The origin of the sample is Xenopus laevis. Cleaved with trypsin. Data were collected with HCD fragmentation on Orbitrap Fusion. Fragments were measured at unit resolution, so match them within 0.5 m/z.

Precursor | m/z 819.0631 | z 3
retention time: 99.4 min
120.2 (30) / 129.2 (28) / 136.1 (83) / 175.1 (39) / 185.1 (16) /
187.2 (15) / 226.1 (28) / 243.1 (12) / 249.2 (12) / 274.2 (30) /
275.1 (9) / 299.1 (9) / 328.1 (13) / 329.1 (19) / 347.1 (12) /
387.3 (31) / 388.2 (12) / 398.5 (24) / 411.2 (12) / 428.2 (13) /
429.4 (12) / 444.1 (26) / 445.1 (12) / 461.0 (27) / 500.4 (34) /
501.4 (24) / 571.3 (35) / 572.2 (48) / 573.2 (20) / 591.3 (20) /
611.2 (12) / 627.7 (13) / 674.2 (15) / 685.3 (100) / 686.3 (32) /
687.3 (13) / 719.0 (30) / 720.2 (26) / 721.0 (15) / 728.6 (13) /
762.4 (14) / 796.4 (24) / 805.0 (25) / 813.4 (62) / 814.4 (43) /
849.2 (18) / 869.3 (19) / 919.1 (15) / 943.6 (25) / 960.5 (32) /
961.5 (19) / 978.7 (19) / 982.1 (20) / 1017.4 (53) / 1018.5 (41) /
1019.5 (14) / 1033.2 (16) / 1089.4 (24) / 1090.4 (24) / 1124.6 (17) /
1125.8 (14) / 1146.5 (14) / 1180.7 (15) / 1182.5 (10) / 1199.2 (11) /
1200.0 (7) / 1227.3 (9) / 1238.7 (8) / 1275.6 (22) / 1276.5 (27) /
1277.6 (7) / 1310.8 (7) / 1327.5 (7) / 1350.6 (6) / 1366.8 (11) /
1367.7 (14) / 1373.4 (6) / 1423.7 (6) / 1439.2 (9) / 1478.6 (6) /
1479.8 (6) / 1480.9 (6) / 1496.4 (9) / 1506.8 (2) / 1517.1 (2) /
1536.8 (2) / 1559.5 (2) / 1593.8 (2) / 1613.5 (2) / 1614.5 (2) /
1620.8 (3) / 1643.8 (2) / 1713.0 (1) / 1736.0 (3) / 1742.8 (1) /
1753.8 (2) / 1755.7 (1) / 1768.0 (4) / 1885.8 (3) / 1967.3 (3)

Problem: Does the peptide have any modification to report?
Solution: Yes, the peptide is modified: cyclisation to pyroglutamate on the N-terminus.

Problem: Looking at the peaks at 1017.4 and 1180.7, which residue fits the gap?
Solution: Here the gap is 163.3, a match for tyrosine (Y) with its residue mass of 163.1.

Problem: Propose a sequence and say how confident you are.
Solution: [Gln->pyro-Glu]-QNCDQFEKLGEYGFQNALIVR
Probability correct: 99%

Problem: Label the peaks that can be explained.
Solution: y1 (175.1), y2 (274.2), y3 (387.3), y4 (500.4), y5 (571.3), y6 (685.3), y7 (813.4), y8 (960.5), y9 (1017.4), y10 (1180.7), y10++ (591.3), y12 (1366.8), y13 (1479.8), y15++ (869.3), b2 (226.1), b3 (329.1), b4 (444.1), b5 (572.2), b6 (719.0), b9 (1089.4), b10 (1146.5), b11 (1275.6), b17++ (978.7), y7-NH3 (796.4), b13-NH3 (1478.6), imm. F (120.2), imm. Y (136.1), b5 isotope (573.2), y6 isotope (686.3), y8 isotope (961.5), y9 isotope (1018.5), y13 isotope (1480.9)